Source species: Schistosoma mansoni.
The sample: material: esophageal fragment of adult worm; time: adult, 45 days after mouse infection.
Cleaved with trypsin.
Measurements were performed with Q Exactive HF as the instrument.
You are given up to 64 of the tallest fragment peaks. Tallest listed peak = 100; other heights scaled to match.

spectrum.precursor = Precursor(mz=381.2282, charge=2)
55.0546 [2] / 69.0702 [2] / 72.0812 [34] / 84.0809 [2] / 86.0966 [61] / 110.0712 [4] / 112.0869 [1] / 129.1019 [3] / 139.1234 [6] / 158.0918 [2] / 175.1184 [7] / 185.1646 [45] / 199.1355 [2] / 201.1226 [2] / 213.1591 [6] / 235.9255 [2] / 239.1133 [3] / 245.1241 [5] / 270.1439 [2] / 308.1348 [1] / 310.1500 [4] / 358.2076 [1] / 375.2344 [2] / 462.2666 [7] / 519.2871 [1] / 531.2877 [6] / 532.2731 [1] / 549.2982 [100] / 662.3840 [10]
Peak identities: 175.1184: y1, 375.2344: y3, 462.2666: y4, 549.2982: y5, 662.3840: y6, 213.1591: b2, 158.0918: y1-NH3, 245.1241: y2-NH3, 358.2076: y3-NH3, 531.2877: y5-H2O, 532.2731: y5-NH3, 185.1646: a2, 201.1226: internal-IS, 72.0812: V immonium, 86.0966: L/I immonium, 112.0869: R-NH3 immonium
First choice: VISSLSR [firm]
Modified residues: none; Intensity explained: 90%; Backbone bonds with an ion: 5 of 6; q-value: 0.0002; Order taken from the database: L5-S6